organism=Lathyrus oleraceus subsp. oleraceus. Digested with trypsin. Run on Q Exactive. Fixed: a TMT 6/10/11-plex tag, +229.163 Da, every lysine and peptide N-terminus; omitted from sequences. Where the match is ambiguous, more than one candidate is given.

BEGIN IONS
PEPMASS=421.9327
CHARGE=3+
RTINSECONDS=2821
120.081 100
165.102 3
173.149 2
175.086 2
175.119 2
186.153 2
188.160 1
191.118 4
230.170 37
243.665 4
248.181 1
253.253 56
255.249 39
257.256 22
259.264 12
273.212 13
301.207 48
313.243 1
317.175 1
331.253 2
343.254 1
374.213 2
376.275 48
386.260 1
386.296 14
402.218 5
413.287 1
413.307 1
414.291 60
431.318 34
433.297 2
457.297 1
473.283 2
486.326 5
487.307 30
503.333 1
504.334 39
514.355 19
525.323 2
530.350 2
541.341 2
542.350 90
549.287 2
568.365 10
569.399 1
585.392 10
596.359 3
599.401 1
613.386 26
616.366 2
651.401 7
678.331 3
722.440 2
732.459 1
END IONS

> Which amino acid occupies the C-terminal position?
Residue: lysine (K).

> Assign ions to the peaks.
376.275: y1 | 504.334: y2 | 651.401: y3 | 722.440: y4 | 301.207: b1 | 414.291: b2 | 542.350: b3 | 613.386: b4 | 486.326: y2-18 | 487.307: y2-17 | 525.323: b3-17 | 596.359: b4-17 | 273.212: a1 | 386.296: a2 | 514.355: a3 | 585.392: a4 | 120.081: immonium F | 230.170: cleaved tag

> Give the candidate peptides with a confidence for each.
ALQAFQK, probability 99%

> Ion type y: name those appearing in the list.
y1, y2, y3 and y4.

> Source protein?
Seed linoleate 9S-lipoxygenase-2 (LOX1.2, P14856, Pisum sativum), residues 804 to 810 (other genes whose proteins hold it: 2).